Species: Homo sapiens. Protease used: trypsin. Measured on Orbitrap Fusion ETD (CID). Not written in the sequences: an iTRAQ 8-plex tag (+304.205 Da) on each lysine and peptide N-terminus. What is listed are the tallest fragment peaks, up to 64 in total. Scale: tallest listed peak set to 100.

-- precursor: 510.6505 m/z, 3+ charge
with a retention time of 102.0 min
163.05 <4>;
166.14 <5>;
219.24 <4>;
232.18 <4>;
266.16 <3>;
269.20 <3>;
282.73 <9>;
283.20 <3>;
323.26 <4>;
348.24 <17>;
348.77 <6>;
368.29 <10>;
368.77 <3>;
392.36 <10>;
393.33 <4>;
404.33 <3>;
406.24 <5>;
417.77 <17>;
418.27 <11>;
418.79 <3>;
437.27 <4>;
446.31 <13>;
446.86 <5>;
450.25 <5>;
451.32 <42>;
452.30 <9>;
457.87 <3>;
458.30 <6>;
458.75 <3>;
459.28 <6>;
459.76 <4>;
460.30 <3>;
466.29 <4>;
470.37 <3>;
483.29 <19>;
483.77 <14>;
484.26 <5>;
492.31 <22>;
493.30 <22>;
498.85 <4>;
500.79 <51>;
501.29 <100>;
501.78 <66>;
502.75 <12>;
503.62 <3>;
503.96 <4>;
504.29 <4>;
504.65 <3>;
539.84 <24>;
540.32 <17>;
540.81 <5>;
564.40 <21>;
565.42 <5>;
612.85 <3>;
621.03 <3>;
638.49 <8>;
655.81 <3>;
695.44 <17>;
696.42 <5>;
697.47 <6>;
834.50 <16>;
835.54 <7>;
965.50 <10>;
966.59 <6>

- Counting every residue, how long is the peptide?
  7 residues long.

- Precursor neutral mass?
  The value is 1528.930 Da, the product of (m/z − 1.00728) and 3.

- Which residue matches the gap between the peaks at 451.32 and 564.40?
  Observed difference: 113.08. Matching residue: leucine or isoleucine (L/I). Residue mass: 113.08.

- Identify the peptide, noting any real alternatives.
  1. FIMNRLK (prob. 0.99)

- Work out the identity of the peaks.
  417.77: y4 2+
451.32: y1
452.30: b1
483.29: y5 2+
483.77: b5 2+
504.65: precursor-H2O 3+
539.84: y6 2+
540.32: b6 2+
540.81: b6 2+ isotope
564.40: y2
696.42: b3
966.59: b5